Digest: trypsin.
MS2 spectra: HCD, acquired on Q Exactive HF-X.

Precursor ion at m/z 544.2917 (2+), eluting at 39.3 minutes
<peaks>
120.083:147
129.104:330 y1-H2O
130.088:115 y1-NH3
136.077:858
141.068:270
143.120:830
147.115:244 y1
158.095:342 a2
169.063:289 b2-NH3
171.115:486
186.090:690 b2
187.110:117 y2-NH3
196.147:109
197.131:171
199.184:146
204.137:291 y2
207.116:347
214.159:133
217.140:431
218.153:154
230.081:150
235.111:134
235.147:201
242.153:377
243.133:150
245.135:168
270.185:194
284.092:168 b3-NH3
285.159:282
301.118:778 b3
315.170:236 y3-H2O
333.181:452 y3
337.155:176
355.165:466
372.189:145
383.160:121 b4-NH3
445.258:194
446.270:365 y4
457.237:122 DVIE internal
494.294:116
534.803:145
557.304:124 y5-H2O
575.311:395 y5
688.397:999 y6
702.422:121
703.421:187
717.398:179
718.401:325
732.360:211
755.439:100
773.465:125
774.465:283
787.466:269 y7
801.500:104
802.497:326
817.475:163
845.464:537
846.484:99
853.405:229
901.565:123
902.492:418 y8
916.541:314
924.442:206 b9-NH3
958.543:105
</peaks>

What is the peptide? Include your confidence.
{"ANDVIEIEGK": 0.99}

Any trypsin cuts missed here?
No missed sites.

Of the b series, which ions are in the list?
b2 and b3.

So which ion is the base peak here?
The ion y6 accounts for m/z 688.397: the last 6 residues (IEIEGK), charge 1+.

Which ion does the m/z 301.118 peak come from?
For m/z 301.118, the assignment is b3: the first 3 residues (AND), charge 1+.